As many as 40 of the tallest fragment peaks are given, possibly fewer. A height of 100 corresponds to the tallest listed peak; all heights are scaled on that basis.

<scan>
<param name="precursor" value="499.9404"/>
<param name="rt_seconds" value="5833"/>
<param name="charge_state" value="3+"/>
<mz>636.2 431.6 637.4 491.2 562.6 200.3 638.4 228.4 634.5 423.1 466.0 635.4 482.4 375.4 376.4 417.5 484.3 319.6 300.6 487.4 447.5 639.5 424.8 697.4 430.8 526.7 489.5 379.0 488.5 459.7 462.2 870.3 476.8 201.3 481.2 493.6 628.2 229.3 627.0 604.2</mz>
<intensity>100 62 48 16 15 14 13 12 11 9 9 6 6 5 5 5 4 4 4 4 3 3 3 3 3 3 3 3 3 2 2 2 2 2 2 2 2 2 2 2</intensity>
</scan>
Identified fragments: 319.6 (y_5²⁺), 562.6 (y_7²⁺), 636.2 (y_8²⁺), 228.4 (b_2), 431.6 (b_5²⁺), 487.4 (b_4-NH3), 200.3 (a_2)
Peptide call: NIFEK[TMT6plex]PFM[Oxidation]AR, doubtful, 35%

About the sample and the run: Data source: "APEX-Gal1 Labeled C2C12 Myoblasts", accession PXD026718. The sample under study is from Mus musculus. The study looks for cell-surface interaction partners of the glycan binding protein galectin-1 in mouse myoblasts, since these interactions influence myogenic differentiation. A proximity labeling (APEX) galectin-1 construct biotinylated nearby proteins, which were enriched on streptavidin and quantified by TMT-multiplexed LC-MS/MS. Recorded for this sample: strain: C2C12; material: myoblast cells; treatment: APEX-galectin-1 proximity labeling; extract: streptavidin enrichment of biotinylated proteins. Protein digestion was performed with trypsin. Spectra from Orbitrap Fusion, fragmentation method CID. Low-resolution MS/MS; allow 0.5 m/z on fragment masses.